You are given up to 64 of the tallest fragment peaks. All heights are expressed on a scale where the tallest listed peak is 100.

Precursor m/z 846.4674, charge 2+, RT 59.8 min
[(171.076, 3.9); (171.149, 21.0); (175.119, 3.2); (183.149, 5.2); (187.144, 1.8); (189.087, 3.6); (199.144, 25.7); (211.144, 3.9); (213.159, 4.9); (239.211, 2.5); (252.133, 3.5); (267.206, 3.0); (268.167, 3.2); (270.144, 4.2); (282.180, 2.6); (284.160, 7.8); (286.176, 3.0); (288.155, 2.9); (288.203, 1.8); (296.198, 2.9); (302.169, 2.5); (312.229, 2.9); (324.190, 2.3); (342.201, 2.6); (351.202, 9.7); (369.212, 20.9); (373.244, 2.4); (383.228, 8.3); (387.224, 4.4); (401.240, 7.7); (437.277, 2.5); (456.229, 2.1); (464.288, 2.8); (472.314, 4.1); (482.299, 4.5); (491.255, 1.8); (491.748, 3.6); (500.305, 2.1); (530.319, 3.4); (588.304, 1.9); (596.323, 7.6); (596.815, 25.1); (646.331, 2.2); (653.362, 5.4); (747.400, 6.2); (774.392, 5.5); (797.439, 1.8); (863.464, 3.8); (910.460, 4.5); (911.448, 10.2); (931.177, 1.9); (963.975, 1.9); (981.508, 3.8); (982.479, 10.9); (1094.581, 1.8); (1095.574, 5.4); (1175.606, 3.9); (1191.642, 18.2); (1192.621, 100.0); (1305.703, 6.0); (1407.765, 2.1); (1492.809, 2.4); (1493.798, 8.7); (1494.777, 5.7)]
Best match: VVSTLPIAHQD[+57.0215]WLR [0.75]
Observed mass: 1690.920 Da
Ions assigned: 171.076 [internal-ST-H2O] | 171.149 [a2] | 175.119 [y1] | 183.149 [internal-LP-CO] | 189.087 [internal-ST] | 199.144 [b2] | 211.144 [internal-LP] | 268.167 [b3-H2O] | 270.144 [internal-VST-H2O] | 282.180 [internal-PIA] | 284.160 [internal-STL-H2O] | 286.176 [b3] | 288.155 [internal-VST] | 288.203 [y2] | 302.169 [internal-STL] | 369.212 [b4-H2O] | 387.224 [b4] | 401.240 [internal-VSTL] | 472.314 [a5] | 482.299 [b5-H2O] | 491.748 [y7++] | 500.305 [b5] | 588.304 [y9-NH3++] | 596.815 [y9++] | 646.331 [y4] | 653.362 [y10++] | 747.400 [y12++] | 774.392 [y5] | 911.448 [y6] | 982.479 [y7] | 1095.574 [y8] | 1175.606 [y9-NH3] | 1192.621 [y9] | 1305.703 [y10] | 1493.798 [y12]

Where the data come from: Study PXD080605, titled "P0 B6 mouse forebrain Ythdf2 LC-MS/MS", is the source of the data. The peptides result from digestion with trypsin. The spectra come from Q Exactive Plus, and fragmentation was by HCD.